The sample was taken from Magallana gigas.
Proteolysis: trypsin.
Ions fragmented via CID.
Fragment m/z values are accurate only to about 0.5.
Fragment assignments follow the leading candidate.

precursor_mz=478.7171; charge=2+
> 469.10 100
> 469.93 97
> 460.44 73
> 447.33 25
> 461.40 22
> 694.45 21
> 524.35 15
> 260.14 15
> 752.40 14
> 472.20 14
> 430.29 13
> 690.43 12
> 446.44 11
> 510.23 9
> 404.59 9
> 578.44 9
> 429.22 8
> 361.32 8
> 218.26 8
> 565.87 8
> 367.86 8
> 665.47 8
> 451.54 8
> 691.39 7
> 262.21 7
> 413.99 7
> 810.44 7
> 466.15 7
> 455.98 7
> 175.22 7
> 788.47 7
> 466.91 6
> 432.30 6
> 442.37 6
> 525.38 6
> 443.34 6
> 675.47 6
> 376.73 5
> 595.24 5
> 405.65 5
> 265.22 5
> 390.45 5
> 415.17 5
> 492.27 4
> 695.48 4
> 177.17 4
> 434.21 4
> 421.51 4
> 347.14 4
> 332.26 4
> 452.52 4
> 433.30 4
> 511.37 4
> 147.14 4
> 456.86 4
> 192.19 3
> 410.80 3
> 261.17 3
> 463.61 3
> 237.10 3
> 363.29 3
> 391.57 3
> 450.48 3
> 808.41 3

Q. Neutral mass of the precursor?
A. Mass (neutral) 955.420 Da, computed as (m/z − 1.00728) × 2.

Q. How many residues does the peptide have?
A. The peptide has 9 residues.

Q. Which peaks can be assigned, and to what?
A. {"y(1)": 175.22, "y(3)": 390.45, "y(4)": 447.33, "y(5)": 578.44, "y(6)": 665.47, "y(7)": 752.40, "b(5)": 510.23, "y(4)-H2O": 429.22, "y(4)-NH3": 430.29, "y(7)-H2O++": 367.86, "b(4)-H2O": 361.32, "b(5)-H2O": 492.27, "a(2)": 177.17, "b(5) M+1": 511.37}

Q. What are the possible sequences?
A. GFSSMGSQR - almost certain

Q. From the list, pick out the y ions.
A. y1, y3, y4, y5, y6 and y7.

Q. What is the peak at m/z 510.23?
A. The ion observed at m/z 510.23 is b(5). It represents the first 5 residues (GFSSM), charge 1+.

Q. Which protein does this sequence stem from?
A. RRM domain-containing protein (A0A8W8IWP3), residues 1041 to 1049; the same sequence is also encoded elsewhere (other genes: 5).

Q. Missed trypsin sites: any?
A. No.